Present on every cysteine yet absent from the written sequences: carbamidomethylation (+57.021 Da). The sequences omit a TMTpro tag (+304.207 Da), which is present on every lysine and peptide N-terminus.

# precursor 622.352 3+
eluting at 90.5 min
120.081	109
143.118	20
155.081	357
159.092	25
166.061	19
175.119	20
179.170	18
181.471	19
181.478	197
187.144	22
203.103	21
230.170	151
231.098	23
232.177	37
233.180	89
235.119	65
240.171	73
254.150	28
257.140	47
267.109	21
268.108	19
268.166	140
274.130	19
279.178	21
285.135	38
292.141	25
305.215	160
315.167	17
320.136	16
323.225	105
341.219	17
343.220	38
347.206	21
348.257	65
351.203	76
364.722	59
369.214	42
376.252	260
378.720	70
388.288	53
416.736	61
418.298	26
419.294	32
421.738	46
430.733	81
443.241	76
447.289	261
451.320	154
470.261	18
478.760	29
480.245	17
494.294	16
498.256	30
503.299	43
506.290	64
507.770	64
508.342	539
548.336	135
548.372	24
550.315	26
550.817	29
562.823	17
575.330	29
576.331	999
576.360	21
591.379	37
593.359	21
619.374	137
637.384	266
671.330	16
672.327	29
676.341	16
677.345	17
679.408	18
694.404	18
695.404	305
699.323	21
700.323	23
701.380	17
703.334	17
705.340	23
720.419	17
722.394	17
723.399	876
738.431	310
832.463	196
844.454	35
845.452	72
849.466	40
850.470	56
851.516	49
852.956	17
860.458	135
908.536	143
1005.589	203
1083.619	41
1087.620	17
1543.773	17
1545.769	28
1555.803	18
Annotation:
451.320  y1 +K
508.342  y2 +G
637.384  y3 +E
738.431  y4 +T
851.516  y5 +L
908.536  y6 +G
1005.589  y7 +P
503.299  y7 2+
376.252  b1 +A
447.289  b2 +A
576.331  b3 +E
723.399  b4 +F
860.458  b5 +H
430.733  b5 2+
507.770  b7 2+ +PG
619.374  y3-H2O
720.419  y4-H2O
494.294  y7-H2O 2+
562.823  y8-H2O 2+
348.257  a1
419.294  a2
548.336  a3
695.404  a4
832.463  a5
155.081  PG internal
203.103  TE-CO internal
231.098  TE internal
235.119  HP internal
257.140  FH-CO internal
268.166  PGL internal
285.135  FH internal
292.141  HPG internal
369.214  PGLT internal
498.256  PGLTE internal
120.081  imm F
305.215  intact tag
Assignment: AAEFHPGLTEGK [99%]
Mods: only the fixed ones; Monoisotopic mass: 1864.0340 Da; Measured neutral mass: 1864.034 Da; Residues whose order the peaks leave open: none

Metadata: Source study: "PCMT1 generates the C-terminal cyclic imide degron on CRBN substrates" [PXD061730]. The study covers Homo sapiens and Mus musculus. Conditions of this sample: run type: fraction series; material: hippocampus; tmt channels: wild type and Crbn knockout mice (4 each); fraction: 7. Proteolysis was carried out with trypsin. Instrument = Orbitrap Eclipse; fragmentation = HCD.